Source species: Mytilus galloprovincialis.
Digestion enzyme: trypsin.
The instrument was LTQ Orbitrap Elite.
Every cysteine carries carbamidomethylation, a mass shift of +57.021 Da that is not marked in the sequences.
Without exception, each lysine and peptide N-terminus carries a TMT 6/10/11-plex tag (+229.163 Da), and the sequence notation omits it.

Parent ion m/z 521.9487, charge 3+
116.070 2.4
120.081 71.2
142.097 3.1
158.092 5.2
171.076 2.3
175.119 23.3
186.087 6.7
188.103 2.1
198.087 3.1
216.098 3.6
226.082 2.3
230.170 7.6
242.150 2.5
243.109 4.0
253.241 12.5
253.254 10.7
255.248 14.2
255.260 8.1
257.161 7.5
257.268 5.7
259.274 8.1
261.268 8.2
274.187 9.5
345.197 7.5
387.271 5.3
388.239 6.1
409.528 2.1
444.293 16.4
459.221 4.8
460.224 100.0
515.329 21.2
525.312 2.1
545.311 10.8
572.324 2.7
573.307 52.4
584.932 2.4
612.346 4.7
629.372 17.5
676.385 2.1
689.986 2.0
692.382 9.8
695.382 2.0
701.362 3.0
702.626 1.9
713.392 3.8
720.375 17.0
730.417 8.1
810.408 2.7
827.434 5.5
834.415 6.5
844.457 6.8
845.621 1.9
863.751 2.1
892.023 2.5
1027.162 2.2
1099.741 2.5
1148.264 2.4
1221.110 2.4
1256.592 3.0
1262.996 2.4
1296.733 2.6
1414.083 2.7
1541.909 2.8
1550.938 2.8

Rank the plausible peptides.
{"DDLFNTNAGIVR": 0.99}

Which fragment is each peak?
175.119 = y1 | 274.187 = y2 | 387.271 = y3 | 444.293 = y4 | 515.329 = y5 | 629.372 = y6 | 730.417 = y7 | 844.457 = y8 | 345.197 = b1 | 460.224 = b2 | 573.307 = b3 | 720.375 = b4 | 834.415 = b5 | 158.092 = y1-NH3 | 257.161 = y2-NH3 | 612.346 = y6-NH3 | 713.392 = y7-NH3 | 827.434 = y8-NH3 | 545.311 = a3 | 692.382 = a4 | 186.087 = int NA | 188.103 = int NT-CO | 198.087 = int NT-H2O | 216.098 = int NT | 242.150 = int AGI | 243.109 = int NAG | 120.081 = imm. F | 230.170 = intact tag